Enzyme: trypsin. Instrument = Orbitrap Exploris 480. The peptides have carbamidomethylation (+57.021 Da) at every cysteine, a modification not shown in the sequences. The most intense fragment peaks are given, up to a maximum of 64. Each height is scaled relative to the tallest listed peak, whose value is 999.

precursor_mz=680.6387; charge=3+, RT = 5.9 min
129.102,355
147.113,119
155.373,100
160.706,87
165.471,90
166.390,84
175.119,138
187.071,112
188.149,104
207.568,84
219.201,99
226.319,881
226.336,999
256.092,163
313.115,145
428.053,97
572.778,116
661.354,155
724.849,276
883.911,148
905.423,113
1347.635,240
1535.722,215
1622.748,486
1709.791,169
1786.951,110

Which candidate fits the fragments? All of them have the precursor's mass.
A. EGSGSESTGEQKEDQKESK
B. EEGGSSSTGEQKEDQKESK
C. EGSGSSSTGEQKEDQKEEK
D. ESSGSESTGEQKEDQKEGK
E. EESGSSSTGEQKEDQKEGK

C. The number of matched b and y ions is 5 for A, 1 for B, 10 for C, 1 for D and 1 for E.

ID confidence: 0.99
Peak annotations:
129.10 → y1-H2O
147.11 → y1
187.07 → b2
256.09 → b3-H2O
313.12 → b4-H2O
572.78 → y9-NH3^2
661.35 → y5
724.85 → y12^2
883.91 → y16^2
905.42 → y7
1347.64 → y11
1535.72 → y13
1622.75 → y14
1709.79 → y15